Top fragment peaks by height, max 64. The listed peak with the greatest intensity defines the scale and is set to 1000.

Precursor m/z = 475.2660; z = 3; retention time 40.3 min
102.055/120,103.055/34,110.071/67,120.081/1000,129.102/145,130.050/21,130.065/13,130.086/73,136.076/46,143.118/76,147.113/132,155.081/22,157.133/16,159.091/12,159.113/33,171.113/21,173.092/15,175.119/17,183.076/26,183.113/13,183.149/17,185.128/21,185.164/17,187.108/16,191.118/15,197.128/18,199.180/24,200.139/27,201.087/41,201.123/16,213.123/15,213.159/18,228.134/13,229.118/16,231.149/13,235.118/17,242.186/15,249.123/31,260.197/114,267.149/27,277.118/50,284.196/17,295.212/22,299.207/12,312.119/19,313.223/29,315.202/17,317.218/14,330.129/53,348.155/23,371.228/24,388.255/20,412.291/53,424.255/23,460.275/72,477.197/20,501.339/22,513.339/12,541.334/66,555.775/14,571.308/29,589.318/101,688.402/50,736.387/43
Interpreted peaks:
| m/z | ion |
|---|---|
| 102.055 | imm. E |
| 120.081 | imm. F |
| 129.102 | y1-H2O |
| 130.086 | y1-NH3 |
| 147.113 | y1 |
| 157.133 | int. AL-CO |
| 173.092 | int. EA-CO |
| 183.076 | int. EA-H2O |
| 183.113 | b2-NH3 |
| 185.128 | int. AL |
| 185.164 | int. LV-CO |
| 200.139 | b2 |
| 201.087 | int. EA |
| 201.123 | int. VE-CO |
| 213.159 | int. LV |
| 229.118 | int. VE |
| 242.186 | y2-H2O |
| 249.123 | int. EF-CO |
| 260.197 | y2 |
| 277.118 | int. EF |
| 284.196 | int. ALV |
| 295.212 | b3-H2O |
| 312.119 | int. EAE-H2O |
| 313.223 | b3 |
| 330.129 | int. EAE |
| 348.155 | int. FEA |
| 371.228 | y3-H2O |
| 412.291 | b4 |
| 460.275 | y4 |
| 477.197 | int. FEAE |
| 513.339 | a5 |
| 541.334 | b5 |
| 571.308 | y5-H2O |
| 589.318 | y5 |
| 688.402 | b6 |
| 736.387 | y6 |
Interpretation: KALVEFFEAEIK
How sure: 99%
PTMs: none; Monoisotopic mass: 1422.7759 Da; Bond coverage: 9 of 11; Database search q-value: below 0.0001; From protein: Isocitrate dehydrogenase [NADP] (icd, B6EIM0); Position in protein: 232-243

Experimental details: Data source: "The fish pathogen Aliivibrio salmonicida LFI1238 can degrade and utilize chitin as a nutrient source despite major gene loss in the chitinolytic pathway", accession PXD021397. The material is from Aliivibrio salmonicida LFI1238. Sample details: strain: LFI1238; medium: minimal medium with 1% beta-chitin as sole carbon source; time: mid-exponential phase. The proteins underwent trypsin digestion. Recorded with HCD fragmentation (instrument: Q Exactive).